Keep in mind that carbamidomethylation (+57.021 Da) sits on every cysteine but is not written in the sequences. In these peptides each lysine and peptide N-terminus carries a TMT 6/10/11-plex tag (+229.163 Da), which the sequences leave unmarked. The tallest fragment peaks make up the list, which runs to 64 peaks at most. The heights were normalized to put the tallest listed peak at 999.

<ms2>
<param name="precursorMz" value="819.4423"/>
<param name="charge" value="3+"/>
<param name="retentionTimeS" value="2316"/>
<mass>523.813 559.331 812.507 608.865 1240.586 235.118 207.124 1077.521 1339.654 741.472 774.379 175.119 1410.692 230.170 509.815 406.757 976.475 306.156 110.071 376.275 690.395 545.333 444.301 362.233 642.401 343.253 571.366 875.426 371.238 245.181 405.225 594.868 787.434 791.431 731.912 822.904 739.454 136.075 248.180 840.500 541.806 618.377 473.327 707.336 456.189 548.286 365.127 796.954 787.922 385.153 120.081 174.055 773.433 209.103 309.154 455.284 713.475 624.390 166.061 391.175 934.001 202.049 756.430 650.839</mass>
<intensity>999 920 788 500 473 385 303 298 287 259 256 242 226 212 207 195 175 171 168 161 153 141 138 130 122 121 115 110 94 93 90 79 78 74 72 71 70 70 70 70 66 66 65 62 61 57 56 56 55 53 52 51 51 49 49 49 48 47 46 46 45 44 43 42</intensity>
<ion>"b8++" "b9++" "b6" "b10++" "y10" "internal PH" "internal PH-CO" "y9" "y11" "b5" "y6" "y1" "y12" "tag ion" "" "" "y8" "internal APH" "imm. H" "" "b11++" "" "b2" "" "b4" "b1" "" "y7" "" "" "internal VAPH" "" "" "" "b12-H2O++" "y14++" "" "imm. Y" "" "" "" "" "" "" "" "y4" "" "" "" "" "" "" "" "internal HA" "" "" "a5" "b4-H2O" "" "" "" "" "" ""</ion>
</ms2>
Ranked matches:
1. ITPTVAPHAVYTTTPEMLER | 0.99
Error: +2.7 ppm | Intensity explained: 75% | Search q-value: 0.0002 | Source protein: 5-methylthioadenosine/S-adenosylhomocysteine deaminase (mtaD, A0ABX6NE26) | Protein positions: 185-204 | Taxon: Oceanidesulfovibrio marinus | Order taken from the database: P3-T4, P7-H8, P15-E16, M17-E19

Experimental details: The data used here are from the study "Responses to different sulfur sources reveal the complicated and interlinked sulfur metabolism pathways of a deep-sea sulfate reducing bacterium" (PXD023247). Sample species: Oceanidesulfovibrio marinus. Enzyme: trypsin. These are HCD spectra acquired on Q Exactive Plus.